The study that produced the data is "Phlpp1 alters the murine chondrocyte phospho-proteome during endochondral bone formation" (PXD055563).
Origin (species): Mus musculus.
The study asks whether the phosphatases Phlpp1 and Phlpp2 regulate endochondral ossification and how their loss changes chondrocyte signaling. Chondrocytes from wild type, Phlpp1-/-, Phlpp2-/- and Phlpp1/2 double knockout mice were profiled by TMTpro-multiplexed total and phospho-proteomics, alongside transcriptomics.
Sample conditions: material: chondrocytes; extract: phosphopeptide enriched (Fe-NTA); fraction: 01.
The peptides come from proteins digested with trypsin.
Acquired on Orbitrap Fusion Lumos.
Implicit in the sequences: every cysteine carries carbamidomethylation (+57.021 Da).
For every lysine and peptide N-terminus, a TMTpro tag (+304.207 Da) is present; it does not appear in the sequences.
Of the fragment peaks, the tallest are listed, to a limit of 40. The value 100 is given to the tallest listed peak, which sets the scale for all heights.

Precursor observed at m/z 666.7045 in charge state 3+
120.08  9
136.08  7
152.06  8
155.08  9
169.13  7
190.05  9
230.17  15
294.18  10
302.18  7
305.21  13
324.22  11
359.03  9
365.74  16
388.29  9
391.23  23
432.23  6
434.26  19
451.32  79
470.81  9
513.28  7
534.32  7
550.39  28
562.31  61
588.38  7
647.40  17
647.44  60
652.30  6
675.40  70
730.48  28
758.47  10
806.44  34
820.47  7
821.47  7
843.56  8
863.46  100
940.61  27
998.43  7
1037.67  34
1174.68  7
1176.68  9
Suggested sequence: EQIMGPPIT(ph)PVK
Reliability: 0.99
Modified residues: phosphorylation on T9 | Molecular formula: C75[13C]14H151N16[15N]4O26PS | Error: -0.1 ppm | Backbone bonds with an ion: 8 of 11 | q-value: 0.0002 | Source protein: Deoxynucleoside triphosphate triphosphohydrolase SAMHD1 (Samhd1, Q60710) | Observed mass: 1997.092 Da
Ions assigned:
mz,ion
451.32,y(1)
550.39,y(2)
647.44,y(3)
324.22,y(3)^2
434.26,b(1)
562.31,b(2)
675.40,b(3)
806.44,b(4)
863.46,b(5)
730.48,y(4)-98
365.74,y(4)-98^2
843.56,y(5)-98
940.61,y(6)-98
470.81,y(6)-98^2
1037.67,y(7)-98
534.32,a(2)
647.40,a(3)
155.08,int. GP
305.21,intact tag